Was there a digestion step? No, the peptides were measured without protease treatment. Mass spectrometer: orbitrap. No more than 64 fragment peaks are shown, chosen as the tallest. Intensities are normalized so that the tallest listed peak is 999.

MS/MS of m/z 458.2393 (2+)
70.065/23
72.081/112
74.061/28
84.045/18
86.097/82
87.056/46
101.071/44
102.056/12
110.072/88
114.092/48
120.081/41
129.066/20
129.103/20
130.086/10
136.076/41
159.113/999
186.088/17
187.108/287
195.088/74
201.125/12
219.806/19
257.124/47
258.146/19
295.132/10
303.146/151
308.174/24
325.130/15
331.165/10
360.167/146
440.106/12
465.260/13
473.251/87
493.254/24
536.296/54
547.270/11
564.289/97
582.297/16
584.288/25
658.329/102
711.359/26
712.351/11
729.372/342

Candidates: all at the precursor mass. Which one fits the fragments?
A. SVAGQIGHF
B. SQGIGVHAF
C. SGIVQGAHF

Select A (SVAGQIGHF). Ion matches (b and y): 7 for A, 1 for B and 3 for C.

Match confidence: 0.99
Fragment annotation: {"V immonium": 72.081, "Q-NH3 immonium": 84.045, "L/I immonium": 86.097, "Q immonium": 101.071, "H immonium": 110.072, "F immonium": 120.081, "internal-AG": 129.066, "a2": 159.113, "internal-GQ": 186.088, "b2": 187.108, "internal-GH": 195.088, "internal-AGQ": 257.124, "b3": 258.146, "y2": 303.146, "internal-IGH": 308.174, "y3": 360.167, "y4": 473.251, "y5-NH3": 584.288, "y6": 658.329, "y7": 729.372}